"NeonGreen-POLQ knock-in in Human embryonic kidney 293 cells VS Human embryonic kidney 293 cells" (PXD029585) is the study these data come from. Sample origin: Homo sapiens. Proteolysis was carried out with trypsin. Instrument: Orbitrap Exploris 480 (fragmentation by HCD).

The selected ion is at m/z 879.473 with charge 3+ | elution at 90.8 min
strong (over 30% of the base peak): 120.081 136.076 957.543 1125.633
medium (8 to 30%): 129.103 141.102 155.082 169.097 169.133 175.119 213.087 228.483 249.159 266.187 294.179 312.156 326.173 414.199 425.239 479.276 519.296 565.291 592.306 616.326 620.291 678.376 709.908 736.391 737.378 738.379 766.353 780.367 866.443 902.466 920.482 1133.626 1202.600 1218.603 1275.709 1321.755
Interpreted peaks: 519.30 y4, 957.54 y8, 479.28 y8^2, 1125.63 y10, 1321.76 y12, 709.91 y13^2, 326.17 b3, 425.24 b4, 736.39 b7, 920.48 b9, 1218.60 b13, 129.10 y1-18, 902.47 b9-18, 141.10 int PA-28, 155.08 int PG, 169.10 int PA, 213.09 int PD, 294.18 int PPV, 312.16 int PDV
Interpretation: IPDVPVDPSPGSGPPVPAPDLLMQIK [0.90]
Matched intensity: 56% | Backbone bonds with an ion: 9 of 25 | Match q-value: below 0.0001 | Precursor neutral mass: 2635.397 Da | Order not shown by the fragments: I1-D3, P5-D7, P8-S9, P10-G13, P15-V16, P17-A18, P19-L22, M23-K26